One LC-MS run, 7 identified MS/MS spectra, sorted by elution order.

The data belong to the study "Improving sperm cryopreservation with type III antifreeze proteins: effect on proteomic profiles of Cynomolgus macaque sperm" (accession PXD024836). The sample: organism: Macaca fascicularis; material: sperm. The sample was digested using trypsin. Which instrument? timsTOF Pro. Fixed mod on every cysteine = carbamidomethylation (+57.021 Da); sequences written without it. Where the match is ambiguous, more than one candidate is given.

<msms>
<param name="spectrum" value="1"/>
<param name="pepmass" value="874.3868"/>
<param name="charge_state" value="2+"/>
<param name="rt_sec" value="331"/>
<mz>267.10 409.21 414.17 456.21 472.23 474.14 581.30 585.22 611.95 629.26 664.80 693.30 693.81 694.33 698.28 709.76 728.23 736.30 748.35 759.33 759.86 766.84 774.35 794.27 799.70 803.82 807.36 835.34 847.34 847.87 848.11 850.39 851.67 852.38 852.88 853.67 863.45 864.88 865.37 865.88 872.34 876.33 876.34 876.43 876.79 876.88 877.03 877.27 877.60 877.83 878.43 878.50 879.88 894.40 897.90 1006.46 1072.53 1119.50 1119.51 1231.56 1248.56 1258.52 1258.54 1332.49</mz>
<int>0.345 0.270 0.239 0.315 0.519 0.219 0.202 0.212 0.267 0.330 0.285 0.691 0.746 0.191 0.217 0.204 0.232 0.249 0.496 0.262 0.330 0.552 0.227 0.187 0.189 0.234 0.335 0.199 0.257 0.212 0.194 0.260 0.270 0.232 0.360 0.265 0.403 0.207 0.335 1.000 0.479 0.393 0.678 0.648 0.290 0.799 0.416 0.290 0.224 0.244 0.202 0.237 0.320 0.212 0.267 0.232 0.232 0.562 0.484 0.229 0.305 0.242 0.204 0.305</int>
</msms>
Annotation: 748.35 y(6), 876.43 y(7) +K, 1119.51 y(9) +NE, 1248.56 y(10) +E, 693.30 y(11)++ +H, 766.84 y(12)++ +F, 629.26 b(5), 872.34 b(7) +NE, 1258.54 b(10) +KEE, 1231.56 y(10)-NH3, 865.88 precursor-NH3++, 414.17 int(FHE), 693.81 y(11)++ isotope
Top candidate: TNFHENEKEEESVR
P(correct): 90%
Mods: none
Mass error: -12.5 ppm
Intensity explained: 30%
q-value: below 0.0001

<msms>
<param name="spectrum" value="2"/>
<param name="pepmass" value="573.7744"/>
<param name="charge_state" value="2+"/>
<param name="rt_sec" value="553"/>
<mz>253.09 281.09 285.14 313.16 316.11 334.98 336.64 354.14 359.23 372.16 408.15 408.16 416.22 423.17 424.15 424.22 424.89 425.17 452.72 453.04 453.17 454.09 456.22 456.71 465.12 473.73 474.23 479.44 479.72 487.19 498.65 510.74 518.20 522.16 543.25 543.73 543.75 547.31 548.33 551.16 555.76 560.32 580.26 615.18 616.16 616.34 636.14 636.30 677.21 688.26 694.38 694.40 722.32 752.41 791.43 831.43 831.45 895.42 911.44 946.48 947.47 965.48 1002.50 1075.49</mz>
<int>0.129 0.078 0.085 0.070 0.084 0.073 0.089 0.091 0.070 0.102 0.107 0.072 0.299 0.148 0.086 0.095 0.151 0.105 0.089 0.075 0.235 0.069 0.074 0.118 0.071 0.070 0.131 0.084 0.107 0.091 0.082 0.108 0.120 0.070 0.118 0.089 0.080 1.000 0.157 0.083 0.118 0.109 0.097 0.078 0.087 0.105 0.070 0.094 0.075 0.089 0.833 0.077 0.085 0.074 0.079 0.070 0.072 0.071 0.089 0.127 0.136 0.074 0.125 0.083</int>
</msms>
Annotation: 359.23 y(3) +AIR, 547.31 y(5) +ST, 694.38 y(6) +F, 831.45 y(7) +H, 416.22 y(7)++, 946.48 y(8) +D, 473.73 y(8)++, 1075.49 y(9) +E, 316.11 b(3) +AED, 453.17 b(4) +H, 425.17 a(4), 372.16 int(HFS), 947.47 y(8) isotope
Top candidate: AEDHFSTAIR
P(correct): 90%
Mods: none
Mass error: -10.7 ppm
Intensity explained: 40%
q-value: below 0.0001

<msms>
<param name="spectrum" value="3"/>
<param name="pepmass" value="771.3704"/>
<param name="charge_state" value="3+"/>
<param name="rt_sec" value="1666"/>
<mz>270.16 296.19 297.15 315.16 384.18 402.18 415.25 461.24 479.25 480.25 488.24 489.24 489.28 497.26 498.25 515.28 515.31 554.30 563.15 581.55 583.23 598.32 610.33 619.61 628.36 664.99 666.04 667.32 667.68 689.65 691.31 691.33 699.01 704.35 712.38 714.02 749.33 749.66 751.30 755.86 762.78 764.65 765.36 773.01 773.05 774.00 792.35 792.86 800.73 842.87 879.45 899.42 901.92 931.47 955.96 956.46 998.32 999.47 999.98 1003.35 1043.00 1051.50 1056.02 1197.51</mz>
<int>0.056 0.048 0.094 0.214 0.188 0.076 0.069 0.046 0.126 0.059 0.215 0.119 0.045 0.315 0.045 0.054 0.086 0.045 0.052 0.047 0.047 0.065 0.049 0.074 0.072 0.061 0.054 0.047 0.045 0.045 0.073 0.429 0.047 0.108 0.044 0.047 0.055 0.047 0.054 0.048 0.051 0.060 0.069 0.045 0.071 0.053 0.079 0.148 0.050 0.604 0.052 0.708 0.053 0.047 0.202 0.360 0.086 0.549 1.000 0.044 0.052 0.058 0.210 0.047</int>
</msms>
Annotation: 488.24 y(4), 691.33 y(11)++, 842.87 y(14)++ +TSD, 899.42 y(15)++ +I, 955.96 y(16)++ +L, 999.47 y(17)++ +S, 1056.02 y(18)++ +I, 704.35 y(18)+++, 315.16 b(3) +NSI, 515.28 b(5) +SL, 628.36 b(6) +I, 931.47 b(9) +TSD, 792.35 b(14)++, 598.32 y(5)-H2O, 297.15 b(3)-H2O, 384.18 b(4)-H2O, 497.26 b(5)-H2O, 498.25 b(5)-NH3, 712.38 b(7)-NH3, 765.36 precursor-H2O+++, 415.25 int(SLIT), 956.46 y(16)++ isotope, 999.98 y(17)++ isotope
Top candidate: NSISLITSDPEEHCLKPESR
P(correct): 90%
Mods: only the fixed ones
Mass error: -9.5 ppm
Intensity explained: 70%
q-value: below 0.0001

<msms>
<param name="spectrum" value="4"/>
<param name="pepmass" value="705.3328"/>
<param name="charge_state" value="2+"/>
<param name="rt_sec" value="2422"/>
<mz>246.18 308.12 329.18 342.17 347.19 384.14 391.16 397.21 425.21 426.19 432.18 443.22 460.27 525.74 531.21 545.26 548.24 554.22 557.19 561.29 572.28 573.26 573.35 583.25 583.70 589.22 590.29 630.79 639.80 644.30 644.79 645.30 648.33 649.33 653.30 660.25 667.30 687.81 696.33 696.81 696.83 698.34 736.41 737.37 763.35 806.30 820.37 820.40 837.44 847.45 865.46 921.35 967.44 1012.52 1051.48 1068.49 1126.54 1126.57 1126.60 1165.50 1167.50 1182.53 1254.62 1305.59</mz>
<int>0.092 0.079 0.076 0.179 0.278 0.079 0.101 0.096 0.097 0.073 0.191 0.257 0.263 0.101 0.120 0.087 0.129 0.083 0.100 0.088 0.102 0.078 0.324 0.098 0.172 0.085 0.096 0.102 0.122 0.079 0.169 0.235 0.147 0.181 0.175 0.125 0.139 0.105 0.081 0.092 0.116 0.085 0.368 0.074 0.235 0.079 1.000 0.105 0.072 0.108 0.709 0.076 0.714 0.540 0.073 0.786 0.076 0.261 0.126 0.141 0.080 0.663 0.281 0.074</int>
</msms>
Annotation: 246.18 y(2) +VK, 561.29 y(4) +WE, 648.33 y(5) +S, 763.35 y(6) +D, 820.37 y(7) +G, 967.44 y(8) +F, 1068.49 y(9) +T, 1182.53 y(10) +N, 342.17 b(3) +NLN, 443.22 b(4) +T, 590.29 b(5) +F, 525.74 y(9)-H2O++, 1165.50 y(10)-NH3, 583.25 y(10)-NH3++, 639.80 y(11)-NH3++, 425.21 b(4)-H2O, 426.19 b(4)-NH3, 572.28 b(5)-H2O, 573.26 b(5)-NH3, 696.33 precursor-H2O++, 696.81 precursor-NH3++, 696.83 precursor-H2O++ isotope
Top candidate: NLNTFGDSWEVK
P(correct): 99%
Mods: none
Mass error: -8.0 ppm
Intensity explained: 44%
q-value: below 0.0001

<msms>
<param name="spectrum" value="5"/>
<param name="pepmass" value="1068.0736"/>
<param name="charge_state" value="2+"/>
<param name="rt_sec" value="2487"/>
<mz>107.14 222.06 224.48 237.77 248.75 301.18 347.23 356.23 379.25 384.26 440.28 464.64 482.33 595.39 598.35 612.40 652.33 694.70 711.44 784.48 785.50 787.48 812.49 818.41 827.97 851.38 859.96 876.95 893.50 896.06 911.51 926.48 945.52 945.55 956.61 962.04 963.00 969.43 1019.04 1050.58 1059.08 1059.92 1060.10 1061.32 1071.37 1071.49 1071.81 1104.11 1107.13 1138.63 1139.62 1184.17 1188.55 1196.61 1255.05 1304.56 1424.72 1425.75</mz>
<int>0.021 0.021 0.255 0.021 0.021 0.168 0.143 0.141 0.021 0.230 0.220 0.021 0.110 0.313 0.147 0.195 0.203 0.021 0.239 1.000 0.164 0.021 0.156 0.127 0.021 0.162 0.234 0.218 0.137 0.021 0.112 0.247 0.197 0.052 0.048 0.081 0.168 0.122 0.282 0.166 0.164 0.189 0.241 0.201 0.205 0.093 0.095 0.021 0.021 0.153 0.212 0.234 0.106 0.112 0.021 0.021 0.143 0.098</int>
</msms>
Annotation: 347.23 y(3) +VTK, 784.48 y(8), 1050.58 y(10) +EH, 1424.72 y(14), 876.95 y(18)++, 926.48 y(19)++ +V, 482.33 b(5), 711.44 b(8) +GTA, 911.51 b(10) +EA, 818.41 y(17)-H2O++, 893.50 b(10)-H2O, 1196.61 b(13)-H2O, 1059.08 precursor-H2O++
Top candidate: VLAVVGTAEASSEHPLGVAVTK
P(correct): 90%
Mods: none
Mass error: -14.4 ppm
Intensity explained: 34%
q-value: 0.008

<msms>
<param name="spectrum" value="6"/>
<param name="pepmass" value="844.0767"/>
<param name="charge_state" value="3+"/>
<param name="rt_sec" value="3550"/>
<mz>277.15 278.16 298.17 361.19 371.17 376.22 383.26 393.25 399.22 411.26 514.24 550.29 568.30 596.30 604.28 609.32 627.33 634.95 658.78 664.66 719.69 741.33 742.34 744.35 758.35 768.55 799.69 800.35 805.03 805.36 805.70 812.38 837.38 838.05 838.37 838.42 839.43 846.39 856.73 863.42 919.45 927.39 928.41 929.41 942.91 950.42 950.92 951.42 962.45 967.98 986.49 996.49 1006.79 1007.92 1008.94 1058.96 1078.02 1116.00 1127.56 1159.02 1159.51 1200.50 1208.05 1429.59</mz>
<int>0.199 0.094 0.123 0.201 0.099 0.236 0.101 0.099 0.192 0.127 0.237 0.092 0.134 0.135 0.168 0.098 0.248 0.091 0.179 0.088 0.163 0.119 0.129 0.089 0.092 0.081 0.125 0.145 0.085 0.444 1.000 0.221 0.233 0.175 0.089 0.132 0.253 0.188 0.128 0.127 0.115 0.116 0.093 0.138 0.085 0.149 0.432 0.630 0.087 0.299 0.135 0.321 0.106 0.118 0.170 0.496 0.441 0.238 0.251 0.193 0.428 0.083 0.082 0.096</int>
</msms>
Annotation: 967.98 y(16)++, 996.49 y(17)++ +G, 1127.56 y(19)++ +VY, 277.15 b(2) +LY, 376.22 b(3) +V, 596.30 b(5) +YG, 919.45 b(15)++, 1078.02 b(18)++ +VAM(ox), 838.42 precursor-NH3+++
Top candidate: LYVYGPLPQTFDKEWVAM(ox)QTK
P(correct): 90%
Mods: oxidation on M18
Mass error: -21.0 ppm
Intensity explained: 17%
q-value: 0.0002
Another precursor seems to contribute: IPSITDPNFINNCLDAHNEWR, 3+, precursor 842.72. Ions: 298.17 b(3), 361.19 y(2), 411.26 b(4), 604.28 y(4), 627.33 b(6), 741.33 y(5), 1200.50 y(9)

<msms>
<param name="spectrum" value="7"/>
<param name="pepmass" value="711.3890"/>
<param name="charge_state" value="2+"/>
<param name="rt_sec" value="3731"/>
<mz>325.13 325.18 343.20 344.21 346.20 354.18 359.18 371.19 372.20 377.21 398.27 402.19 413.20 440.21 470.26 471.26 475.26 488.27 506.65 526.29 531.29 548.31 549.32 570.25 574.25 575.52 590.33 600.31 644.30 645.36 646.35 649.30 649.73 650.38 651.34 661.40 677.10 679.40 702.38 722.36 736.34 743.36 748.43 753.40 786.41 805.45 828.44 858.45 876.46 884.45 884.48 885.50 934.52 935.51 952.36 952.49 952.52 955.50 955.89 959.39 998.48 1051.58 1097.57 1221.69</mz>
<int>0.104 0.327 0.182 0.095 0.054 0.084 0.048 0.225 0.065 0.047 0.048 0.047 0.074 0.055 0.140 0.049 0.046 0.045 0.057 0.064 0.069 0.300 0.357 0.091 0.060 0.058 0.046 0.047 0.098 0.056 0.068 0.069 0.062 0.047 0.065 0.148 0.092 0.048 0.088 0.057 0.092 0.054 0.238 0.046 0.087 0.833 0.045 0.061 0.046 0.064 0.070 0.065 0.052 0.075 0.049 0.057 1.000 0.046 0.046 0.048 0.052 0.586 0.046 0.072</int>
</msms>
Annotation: 548.31 y(4), 661.40 y(5) +L, 748.43 y(6) +S, 805.45 y(7) +G, 952.52 y(8) +F, 1051.58 y(9) +V, 526.29 y(9)++, 1221.69 y(11) +GI, 371.19 b(4), 470.26 b(5) +V, 531.29 y(4)-NH3, 934.52 y(8)-H2O, 743.36 b(8)-H2O, 702.38 precursor-H2O++
Top candidate: EAGIVFGSLPIYR
P(correct): 99%
Mods: none
Mass error: -5.6 ppm
Intensity explained: 51%
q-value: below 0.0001